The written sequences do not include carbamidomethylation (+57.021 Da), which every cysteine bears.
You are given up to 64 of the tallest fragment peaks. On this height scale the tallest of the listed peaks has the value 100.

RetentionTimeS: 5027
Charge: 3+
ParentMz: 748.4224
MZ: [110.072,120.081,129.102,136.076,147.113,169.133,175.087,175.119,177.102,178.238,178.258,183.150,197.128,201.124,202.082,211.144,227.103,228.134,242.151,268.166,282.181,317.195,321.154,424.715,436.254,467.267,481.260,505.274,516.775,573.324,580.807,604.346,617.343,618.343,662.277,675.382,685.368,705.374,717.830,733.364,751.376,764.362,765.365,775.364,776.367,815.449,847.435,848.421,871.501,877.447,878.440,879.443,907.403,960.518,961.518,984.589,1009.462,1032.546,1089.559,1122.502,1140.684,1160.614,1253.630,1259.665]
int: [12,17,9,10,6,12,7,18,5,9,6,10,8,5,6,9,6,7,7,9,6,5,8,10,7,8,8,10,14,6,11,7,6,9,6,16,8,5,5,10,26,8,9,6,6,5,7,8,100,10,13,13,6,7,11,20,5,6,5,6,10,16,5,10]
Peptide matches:
1. IGHGGTLDPLAAGVLPVAVGTATR (confident)
Mods: none | Elemental formula: C99H167N29O30 | Monoisotopic mass: 2242.2434 Da | Precursor error: +0.9 ppm | Bond coverage: 12 of 23 | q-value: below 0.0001 | Observed mass: 2242.245 Da | Order taken from the database: I1-D8, P16-V17, G20-T23
Matched peaks: 110.07 (Imm-H); 169.13 (int. PV-CO); 175.12 (y1); 183.15 (int. PL-CO); 197.13 (int. PV); 211.14 (int. PL); 228.13 (int. AGV); 268.17 (int. PVA); 282.18 (int. PLA); 424.72 (b9++); 436.25 (y9++); 481.26 (b10++); 505.27 (y5); 516.78 (b11++); 580.81 (b13++); 604.35 (y6); 618.34 (b7-H2O); 675.38 (y7); 733.36 (b8-H2O); 751.38 (b8); 848.42 (b9); 871.50 (y9); 961.52 (b10); 984.59 (y10); 1032.55 (b11); 1140.68 (y12); 1160.61 (b13); 1259.67 (b14)
Further peaks fit a co-eluting peptide: HPETGELLVAANTMIDDDAAR, charge 3, m/z 747.03; its peaks: 317.20 (y3); 662.28 (y6); 764.36 (b7); 775.36 (y7); 877.45 (b8)

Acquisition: Material from Moorella thermoacetica ATCC 39073 was analysed. The sample: strain: ATCC 39073. Proteins were proteolysed with trypsin. For these measurements the instrument was Orbitrap Fusion Lumos and fragmentation was done by HCD.